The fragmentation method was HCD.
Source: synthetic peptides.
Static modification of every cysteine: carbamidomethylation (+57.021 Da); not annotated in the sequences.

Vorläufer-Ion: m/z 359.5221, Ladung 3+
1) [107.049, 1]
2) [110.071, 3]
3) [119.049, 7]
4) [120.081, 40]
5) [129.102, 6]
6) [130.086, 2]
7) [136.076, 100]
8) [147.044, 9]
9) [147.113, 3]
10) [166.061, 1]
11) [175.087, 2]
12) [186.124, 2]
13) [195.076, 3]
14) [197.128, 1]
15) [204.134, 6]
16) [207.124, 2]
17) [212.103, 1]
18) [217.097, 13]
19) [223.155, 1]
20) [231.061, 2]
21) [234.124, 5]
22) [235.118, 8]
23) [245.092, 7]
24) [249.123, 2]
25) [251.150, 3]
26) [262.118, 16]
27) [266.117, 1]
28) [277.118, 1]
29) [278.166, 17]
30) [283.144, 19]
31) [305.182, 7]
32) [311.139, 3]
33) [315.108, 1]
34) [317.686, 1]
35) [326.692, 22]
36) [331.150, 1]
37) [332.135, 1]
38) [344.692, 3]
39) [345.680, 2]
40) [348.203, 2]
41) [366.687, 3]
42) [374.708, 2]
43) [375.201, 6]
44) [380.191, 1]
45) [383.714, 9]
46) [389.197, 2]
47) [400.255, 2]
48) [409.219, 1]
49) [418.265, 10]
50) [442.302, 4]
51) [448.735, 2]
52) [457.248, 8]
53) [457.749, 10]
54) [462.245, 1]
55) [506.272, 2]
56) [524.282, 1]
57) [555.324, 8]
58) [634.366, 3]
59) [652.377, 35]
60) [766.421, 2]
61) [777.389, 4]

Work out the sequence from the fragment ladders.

The precursor, m/z 359.5221 with charge state 3+, has neutral mass 1075.544 Da.

y ions read from the C-terminal end; the starting point is water plus a proton (19.018):
y1 147.113: +128.095 = K
y2 204.134: +57.021 = G
y3 305.182: +101.048 = T
y4 418.265: +113.083 = L/I
y5 555.324: +137.059 = H
y6 652.377: +97.053 = P
y7 766.421: +114.044 = N
The last y ion falls 310.13 short of MH+, which corresponds to a gap that may be F + Y (this step gives no order)

These steps get as far as <310.13>NPHLTGK, leaving the gaps open. I and L are not distinguished.

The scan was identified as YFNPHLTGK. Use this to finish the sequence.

- YF: calculated 310.132, observed 310.13
The peptide's calculated mass is 1075.545 Da.

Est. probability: 99%
Explained peaks:
110.071	imm. H
120.081	imm. F
129.102	y1-H2O+
130.086	y1-NH3+
136.076	imm. Y
147.113	y1+
186.124	y2-H2O+
204.134	y2+
207.124	internal PH-CO
212.103	internal NP
223.155	internal HL-CO
234.124	internal FN-CO
235.118	internal PH
251.150	internal HL
262.118	internal FN
278.166	y5++
283.144	a2+
305.182	y3+
311.139	b2+
317.686	y6-H2O++
326.692	y6++
348.203	internal PHL
374.708	y7-H2O++
375.201	y7-NH3++
383.714	y7++
400.255	y4-H2O+
409.219	internal HLTG
418.265	y4+
448.735	y8-NH3++
457.248	y8++
462.245	internal NPHL
506.272	internal PHLTG
555.324	y5+
634.366	y6-H2O+
652.377	y6+
766.421	y7+